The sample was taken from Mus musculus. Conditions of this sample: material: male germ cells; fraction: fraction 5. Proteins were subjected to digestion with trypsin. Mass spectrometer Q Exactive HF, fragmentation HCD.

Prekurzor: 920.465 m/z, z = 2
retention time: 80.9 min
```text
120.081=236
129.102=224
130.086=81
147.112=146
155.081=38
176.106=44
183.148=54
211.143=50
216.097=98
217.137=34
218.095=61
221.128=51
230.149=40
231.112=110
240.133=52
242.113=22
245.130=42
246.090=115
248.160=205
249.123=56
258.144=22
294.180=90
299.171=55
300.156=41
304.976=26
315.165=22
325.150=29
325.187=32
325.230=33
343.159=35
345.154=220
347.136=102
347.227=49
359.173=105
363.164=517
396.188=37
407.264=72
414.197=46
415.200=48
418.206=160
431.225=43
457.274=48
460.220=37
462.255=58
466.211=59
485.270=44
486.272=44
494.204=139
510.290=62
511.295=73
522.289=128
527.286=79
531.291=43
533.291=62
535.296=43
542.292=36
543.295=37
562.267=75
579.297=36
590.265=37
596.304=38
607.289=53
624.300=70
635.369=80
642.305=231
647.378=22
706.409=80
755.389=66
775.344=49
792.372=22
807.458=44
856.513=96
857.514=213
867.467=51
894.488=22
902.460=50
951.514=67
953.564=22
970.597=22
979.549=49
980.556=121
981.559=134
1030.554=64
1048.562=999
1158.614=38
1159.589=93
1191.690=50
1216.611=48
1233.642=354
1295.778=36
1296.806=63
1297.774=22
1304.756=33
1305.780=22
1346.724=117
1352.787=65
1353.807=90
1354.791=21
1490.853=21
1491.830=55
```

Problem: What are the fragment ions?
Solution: 120.081 Imm-F; 129.102 y(1)-18; 130.086 y(1)-17; 147.112 y(1); 155.081 internal PG; 216.097 internal TN; 217.137 internal ML-28; 218.095 internal NM-28; 221.128 a(2); 231.112 b(2)-18; 242.113 internal PGS; 245.130 internal ML; 246.090 internal NM; 249.123 b(2); 294.180 y(2); 299.171 internal LGQ; 300.156 internal ALD; 343.159 internal PGST; 345.154 b(3)-18; 347.136 internal TNM; 359.173 internal NML; 363.164 b(3); 407.264 y(3); 414.197 internal PGSTA; 460.220 internal TNML; 466.211 a(4); 494.204 b(4); 522.289 y(4); 579.297 a(5); 590.265 b(5)-17; 607.289 b(5); 635.369 y(5); 706.409 y(6); 775.344 b(7)-17; 792.372 b(7); 807.458 y(7); 894.488 y(8); 951.514 y(9); 1030.554 y(10)-18; 1048.562 y(10); 1158.614 y(11)-18; 1159.589 y(11)-17; 1216.611 y(12)-17; 1233.642 y(12); 1346.724 y(13)

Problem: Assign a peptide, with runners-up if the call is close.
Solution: FTNMLGQPGSTALDLFK [99%]

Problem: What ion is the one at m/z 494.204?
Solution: Ion b(4) is the peak at m/z 494.204: the first 4 residues (FTNM), charge 1+.

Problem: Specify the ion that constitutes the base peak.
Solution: At m/z 1048.562: y(10), corresponding to the last 10 residues (PGSTALDLFK), charge 1+.

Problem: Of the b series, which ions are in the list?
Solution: b2, b3, b4, b5 and b7.

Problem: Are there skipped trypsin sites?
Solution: The peptide contains none.